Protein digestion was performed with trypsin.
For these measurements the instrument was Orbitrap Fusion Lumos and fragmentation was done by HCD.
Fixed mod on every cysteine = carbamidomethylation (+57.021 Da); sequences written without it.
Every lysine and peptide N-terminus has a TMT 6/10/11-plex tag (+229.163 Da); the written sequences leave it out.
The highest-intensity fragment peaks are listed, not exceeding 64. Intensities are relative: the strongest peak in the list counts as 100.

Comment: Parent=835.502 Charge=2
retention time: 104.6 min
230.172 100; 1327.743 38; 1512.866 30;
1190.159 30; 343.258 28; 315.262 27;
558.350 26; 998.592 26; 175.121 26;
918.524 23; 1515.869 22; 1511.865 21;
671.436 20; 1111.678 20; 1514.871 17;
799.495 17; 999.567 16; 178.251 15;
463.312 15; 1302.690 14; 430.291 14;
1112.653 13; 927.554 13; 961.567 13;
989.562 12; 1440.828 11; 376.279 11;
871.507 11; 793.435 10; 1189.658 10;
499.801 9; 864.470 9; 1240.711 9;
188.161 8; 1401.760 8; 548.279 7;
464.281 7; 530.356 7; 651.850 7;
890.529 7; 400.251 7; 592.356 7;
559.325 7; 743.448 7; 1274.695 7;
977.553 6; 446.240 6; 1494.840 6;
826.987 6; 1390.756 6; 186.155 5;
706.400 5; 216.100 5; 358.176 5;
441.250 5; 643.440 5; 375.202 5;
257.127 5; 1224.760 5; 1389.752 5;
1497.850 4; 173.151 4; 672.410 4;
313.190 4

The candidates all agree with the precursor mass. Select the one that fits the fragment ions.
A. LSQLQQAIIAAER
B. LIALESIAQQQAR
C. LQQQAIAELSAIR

A, namely LSQLQQAIIAAER. The b and y ion matches total 20 for A, 3 for B and 3 for C.

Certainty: 0.99
What each peak is: {"y1+": 175.12, "y3+": 375.20, "y4+": 446.24, "y5+": 559.33, "y6+": 672.41, "y7+": 743.45, "y8+": 871.51, "y9+": 999.57, "y10+": 1112.65, "y11+": 1240.71, "y12+": 1327.74, "b1+": 343.26, "b2+": 430.29, "b3+": 558.35, "b4+": 671.44, "b5+": 799.50, "b6+": 927.55, "b7+": 998.59, "b8+": 1111.68, "b9+": 1224.76, "y3-NH3+": 358.18, "a1+": 315.26, "a3+": 530.36, "a4+": 643.44, "parent-NH3++": 826.99, "internal-SQ": 216.10, "internal-QQ": 257.13, "internal-QAI": 313.19, "internal-LQQA": 441.25, "cleaved tag": 230.17}